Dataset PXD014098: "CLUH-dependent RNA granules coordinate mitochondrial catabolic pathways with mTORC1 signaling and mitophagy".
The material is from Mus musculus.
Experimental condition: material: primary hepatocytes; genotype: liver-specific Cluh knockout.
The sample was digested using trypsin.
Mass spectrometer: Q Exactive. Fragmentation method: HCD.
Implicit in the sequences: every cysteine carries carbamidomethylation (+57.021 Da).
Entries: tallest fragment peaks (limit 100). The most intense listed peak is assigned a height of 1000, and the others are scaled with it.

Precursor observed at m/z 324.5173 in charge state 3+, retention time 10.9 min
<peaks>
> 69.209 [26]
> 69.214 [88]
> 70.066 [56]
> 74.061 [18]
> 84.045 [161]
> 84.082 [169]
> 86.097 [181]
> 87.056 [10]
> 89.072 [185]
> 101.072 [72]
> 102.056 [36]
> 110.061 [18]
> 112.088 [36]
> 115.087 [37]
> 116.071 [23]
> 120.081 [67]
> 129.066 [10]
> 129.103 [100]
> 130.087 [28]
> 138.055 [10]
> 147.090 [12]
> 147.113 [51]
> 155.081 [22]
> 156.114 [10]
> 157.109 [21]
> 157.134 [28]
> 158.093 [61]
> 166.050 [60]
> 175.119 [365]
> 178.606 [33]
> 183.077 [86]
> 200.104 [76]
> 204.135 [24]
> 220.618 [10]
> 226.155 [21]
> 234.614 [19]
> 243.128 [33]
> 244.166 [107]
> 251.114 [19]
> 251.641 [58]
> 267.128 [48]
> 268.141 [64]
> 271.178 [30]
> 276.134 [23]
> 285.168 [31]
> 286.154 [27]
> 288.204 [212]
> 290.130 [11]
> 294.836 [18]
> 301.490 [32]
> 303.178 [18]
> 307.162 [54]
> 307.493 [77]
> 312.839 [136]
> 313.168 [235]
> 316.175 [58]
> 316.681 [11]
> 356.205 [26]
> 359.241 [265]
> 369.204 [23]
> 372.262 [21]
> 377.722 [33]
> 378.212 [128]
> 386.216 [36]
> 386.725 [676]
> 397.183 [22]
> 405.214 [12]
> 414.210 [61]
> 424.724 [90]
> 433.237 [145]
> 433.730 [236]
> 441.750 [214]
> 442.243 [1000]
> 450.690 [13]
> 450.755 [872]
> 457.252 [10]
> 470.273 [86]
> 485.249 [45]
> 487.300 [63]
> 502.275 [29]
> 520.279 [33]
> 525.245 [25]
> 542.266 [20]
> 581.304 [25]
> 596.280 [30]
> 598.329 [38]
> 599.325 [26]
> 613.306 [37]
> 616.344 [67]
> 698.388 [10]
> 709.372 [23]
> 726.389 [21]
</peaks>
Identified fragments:
84.045 immonium E-H2O
86.097 immonium L/I
101.072 immonium Q
102.056 immonium E
112.088 immonium R-NH3
157.109 y1-H2O
158.093 y1-NH3
175.119 y1
178.606 b3^2+
183.077 b2-NH3
200.104 b2
234.614 b4-NH3^2+
243.128 b4^2+
271.178 y2-NH3
285.168 int(QR)
288.204 y2
356.205 b3
359.241 y3
377.722 y6-H2O^2+
378.212 y6-NH3^2+
386.725 y6^2+
414.210 int(QRE)
441.750 y7-H2O^2+
442.243 y7-NH3^2+
450.755 y7^2+
457.252 a4
470.273 y4-NH3
485.249 b4
487.300 y4
542.266 int(QREQ)
596.280 b5-NH3
598.329 y5-H2O
613.306 b5
616.344 y5
Best hit: AQREQAIR 0.99
Modifications: none; Molecular formula: C39H70N16O13; Monoisotopic mass: 970.5308 Da; Share of listed intensity explained: 64%; Backbone bonds with an ion: 7 of 7; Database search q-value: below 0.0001